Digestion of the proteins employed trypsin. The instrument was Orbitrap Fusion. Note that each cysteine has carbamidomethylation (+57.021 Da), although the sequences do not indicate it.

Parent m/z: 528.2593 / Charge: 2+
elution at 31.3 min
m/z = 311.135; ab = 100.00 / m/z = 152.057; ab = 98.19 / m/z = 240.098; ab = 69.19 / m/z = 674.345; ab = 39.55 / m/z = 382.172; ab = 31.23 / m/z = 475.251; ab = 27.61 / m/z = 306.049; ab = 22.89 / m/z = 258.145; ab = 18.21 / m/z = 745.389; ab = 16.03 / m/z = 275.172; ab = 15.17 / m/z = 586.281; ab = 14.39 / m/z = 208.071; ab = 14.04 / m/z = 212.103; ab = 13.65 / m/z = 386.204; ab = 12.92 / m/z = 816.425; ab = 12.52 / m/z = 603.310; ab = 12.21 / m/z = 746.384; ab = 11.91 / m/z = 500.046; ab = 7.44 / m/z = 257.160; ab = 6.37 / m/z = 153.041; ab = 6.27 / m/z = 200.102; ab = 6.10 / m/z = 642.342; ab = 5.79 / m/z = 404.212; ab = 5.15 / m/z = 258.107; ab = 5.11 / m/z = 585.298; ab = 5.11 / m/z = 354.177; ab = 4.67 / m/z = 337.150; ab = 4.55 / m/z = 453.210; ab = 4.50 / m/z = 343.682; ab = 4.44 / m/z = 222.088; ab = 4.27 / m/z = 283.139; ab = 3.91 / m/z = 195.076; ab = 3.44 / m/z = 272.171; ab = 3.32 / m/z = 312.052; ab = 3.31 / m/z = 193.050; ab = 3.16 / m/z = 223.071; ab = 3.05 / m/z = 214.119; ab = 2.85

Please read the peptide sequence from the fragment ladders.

The 2+ precursor at m/z 528.2593 corresponds to a neutral mass of 1054.504 Da.

The y series is read from the C-terminus and starts from water plus a proton (19.018):
y2 275.172: +256.154 = maybe K + Q; order not shown
y3 404.212: +129.040 = E
y4 475.251: +71.039 = A
y5 603.310: +128.059 = Q
y6 674.345: +71.035 = A
y7 745.389: +71.044 = A
y8 816.425: +71.036 = A
Interval from the last y ion to the full peptide (MH+): 239.09 = an open gap

Here is the b series, read from the N-terminus and starting from a proton (1.007):
b? 240.098: +239.091 = an open gap
b? 311.135: +71.037 = A
b? 382.172: +71.037 = A
b? 453.210: +71.038 = A

Combined: [239.091 Da]AAAQAE[256.154 Da]. These steps give only the mass of each gap.

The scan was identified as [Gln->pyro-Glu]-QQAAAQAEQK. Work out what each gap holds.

- [Gln->pyro-Glu]-QQ: calculated 239.091, observed 239.091
- QK: calculated 256.154, observed 256.154
Total: 1054.504 Da calculated, 1054.504 Da from the precursor.

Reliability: 0.99
Ion assignments:
m/z 275.172: y(2)
m/z 404.212: y(3)
m/z 475.251: y(4)
m/z 603.310: y(5)
m/z 674.345: y(6)
m/z 745.389: y(7)
m/z 816.425: y(8)
m/z 240.098: b(2)
m/z 311.135: b(3)
m/z 382.172: b(4)
m/z 453.210: b(5)
m/z 257.160: y(2)-H2O
m/z 258.145: y(2)-NH3
m/z 386.204: y(3)-H2O
m/z 585.298: y(5)-H2O
m/z 586.281: y(5)-NH3
m/z 222.088: b(2)-H2O
m/z 223.071: b(2)-NH3
m/z 212.103: a(2)
m/z 283.139: a(3)
m/z 354.177: a(4)
m/z 200.102: int. QA
m/z 214.119: int. AAA
m/z 258.107: int. EQ